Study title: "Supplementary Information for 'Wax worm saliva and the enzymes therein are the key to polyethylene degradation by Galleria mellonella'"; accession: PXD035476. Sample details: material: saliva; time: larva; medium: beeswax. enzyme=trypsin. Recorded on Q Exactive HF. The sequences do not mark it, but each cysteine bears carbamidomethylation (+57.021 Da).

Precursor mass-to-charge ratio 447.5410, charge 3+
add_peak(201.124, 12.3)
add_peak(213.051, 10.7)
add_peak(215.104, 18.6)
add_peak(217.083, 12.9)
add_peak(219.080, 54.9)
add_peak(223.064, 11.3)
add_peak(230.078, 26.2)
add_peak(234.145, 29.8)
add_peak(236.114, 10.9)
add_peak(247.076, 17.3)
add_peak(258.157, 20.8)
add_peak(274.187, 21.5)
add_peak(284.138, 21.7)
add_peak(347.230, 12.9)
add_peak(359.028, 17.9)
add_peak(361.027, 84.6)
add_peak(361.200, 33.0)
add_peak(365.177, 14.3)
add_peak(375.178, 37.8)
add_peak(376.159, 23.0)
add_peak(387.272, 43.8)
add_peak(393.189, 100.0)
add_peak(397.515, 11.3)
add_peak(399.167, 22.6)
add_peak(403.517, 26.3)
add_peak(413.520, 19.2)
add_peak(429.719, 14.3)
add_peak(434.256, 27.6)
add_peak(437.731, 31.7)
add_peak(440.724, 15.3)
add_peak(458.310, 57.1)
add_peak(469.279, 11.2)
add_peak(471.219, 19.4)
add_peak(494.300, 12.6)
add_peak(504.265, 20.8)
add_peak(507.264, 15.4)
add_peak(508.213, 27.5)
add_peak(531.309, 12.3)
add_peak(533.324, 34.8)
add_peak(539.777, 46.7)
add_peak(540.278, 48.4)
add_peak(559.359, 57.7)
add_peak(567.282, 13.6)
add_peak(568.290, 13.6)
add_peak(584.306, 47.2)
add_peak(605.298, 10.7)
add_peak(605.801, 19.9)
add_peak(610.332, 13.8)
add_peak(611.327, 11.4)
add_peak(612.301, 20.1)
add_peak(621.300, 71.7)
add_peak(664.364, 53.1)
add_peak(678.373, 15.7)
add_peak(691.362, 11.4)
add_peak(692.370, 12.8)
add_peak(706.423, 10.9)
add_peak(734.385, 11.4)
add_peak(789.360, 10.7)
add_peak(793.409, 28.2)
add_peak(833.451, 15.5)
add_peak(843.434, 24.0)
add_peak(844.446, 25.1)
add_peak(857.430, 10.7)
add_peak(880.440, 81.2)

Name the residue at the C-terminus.
R (arginine).

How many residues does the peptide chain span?
11 residues in total.

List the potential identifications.
DVDMSEMVMKR - 99%

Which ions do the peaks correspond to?
y7 = 880.44 | y5 = 664.36 | y4 = 533.32 | y6 = 793.41 | y3 = 434.26 | b2 = 215.10 | y7^2 = 440.72

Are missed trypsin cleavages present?
It contains 1, located after K10.

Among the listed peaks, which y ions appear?
y3, y4, y5, y6 and y7.